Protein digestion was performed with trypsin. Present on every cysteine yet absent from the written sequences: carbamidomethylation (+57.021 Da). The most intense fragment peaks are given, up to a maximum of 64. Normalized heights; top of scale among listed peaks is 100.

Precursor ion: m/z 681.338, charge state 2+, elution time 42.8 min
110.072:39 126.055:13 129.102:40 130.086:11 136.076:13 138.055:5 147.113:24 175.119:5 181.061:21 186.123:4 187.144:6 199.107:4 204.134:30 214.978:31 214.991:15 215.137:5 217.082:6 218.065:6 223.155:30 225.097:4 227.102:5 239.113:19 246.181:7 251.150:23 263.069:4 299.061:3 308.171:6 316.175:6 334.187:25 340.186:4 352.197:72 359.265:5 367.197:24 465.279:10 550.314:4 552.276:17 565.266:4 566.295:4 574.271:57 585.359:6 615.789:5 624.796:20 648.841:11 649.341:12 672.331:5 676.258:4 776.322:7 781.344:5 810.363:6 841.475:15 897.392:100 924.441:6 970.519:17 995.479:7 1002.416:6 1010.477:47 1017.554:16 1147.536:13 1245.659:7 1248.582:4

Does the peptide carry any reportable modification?
No, there is none to report.

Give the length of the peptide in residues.
The peptide has 13 residues.

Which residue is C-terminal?
The residue is lysine (K).

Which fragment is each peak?
immonium H at 110.072; y(1)-H2O at 129.102; y(1)-NH3 at 130.086; immonium Y at 136.076; y(1) at 147.113; y(2)-H2O at 186.123; a(2) at 187.144; y(2) at 204.134; b(2) at 215.137; int SE at 217.082; int HI-CO at 223.155; int TH at 239.113; int HI at 251.150; b(3)-H2O at 334.187; b(3) at 352.197; y(3) at 367.197; b(4) at 465.279; y(6) at 552.276; y(11)-H2O^2 at 565.266; y(11)^2 at 574.271; y(12)-H2O^2 at 615.789; y(12)^2 at 624.796; parent-H2O^2 at 672.331; y(8) at 810.363; y(9) at 897.392; b(9) at 924.441; b(10) at 995.479; y(10) at 1010.477; y(11) at 1147.536; y(12) at 1248.582

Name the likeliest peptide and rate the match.
ITHISEEGGAYGK
Estimated probability: 0.99

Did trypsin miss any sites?
None.

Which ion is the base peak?
The ion y(9) accounts for m/z 897.392: the last 9 residues (SEEGGAYGK), charge 1+.